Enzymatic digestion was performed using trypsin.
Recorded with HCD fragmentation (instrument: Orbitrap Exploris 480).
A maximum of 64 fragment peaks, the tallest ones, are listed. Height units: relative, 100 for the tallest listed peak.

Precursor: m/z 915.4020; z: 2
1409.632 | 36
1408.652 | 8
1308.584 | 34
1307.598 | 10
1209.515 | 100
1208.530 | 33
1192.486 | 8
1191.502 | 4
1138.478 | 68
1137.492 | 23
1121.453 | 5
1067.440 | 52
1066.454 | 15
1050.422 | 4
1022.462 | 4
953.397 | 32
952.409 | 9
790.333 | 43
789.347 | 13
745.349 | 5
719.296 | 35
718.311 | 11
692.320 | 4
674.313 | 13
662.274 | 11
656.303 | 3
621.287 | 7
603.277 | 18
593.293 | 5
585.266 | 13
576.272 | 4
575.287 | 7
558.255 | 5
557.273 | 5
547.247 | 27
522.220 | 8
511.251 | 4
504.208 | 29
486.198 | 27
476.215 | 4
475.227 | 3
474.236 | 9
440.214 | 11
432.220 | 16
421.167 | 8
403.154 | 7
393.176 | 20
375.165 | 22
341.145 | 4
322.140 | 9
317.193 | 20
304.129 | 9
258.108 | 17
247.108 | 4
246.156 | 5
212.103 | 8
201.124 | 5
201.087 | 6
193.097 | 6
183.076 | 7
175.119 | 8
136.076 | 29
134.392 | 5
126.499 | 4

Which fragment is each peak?
  175.119 y1 +R
  246.156 y2 +A
  317.193 y3 +A
  432.220 y4 +D
  547.247 y5 +D
  662.274 y6 +N(+0.98)
  719.296 y7 +G
  790.333 y8 +A
  953.397 y9 +Y
  1067.440 y10 +N
  1138.478 y11 +A
  1209.515 y12 +A
  1308.584 y13 +V
  1409.632 y14 +T
  201.087 b2 +EA
  258.108 b3 +G
  522.220 b5 +YT
  621.287 b6 +V
  692.320 b7 +A
  1050.422 y10-NH3
  1121.453 y11-NH3
  1191.502 y12-H2O
  1192.486 y12-NH3
  183.076 b2-H2O
  504.208 b5-H2O
  603.277 b6-H2O
  674.313 b7-H2O
  745.349 b8-H2O
  1022.462 b10-H2O
  593.293 a6
  201.124 TV internal
  304.129 GYT-H2O internal
  322.140 GYT internal
  393.176 AGYT internal
  136.076 immonium Y

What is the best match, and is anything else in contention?
EAGYTVAANYAGN(+0.98)DDAAR
Match confidence: very strong, 99%

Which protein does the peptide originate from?
Acetoacetyl-CoA reductase (phaB, P50204), residues 24 to 41.

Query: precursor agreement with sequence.
The mass error is +1.7 ppm, as the calculated m/z is 915.4005.

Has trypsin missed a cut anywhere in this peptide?
Zero.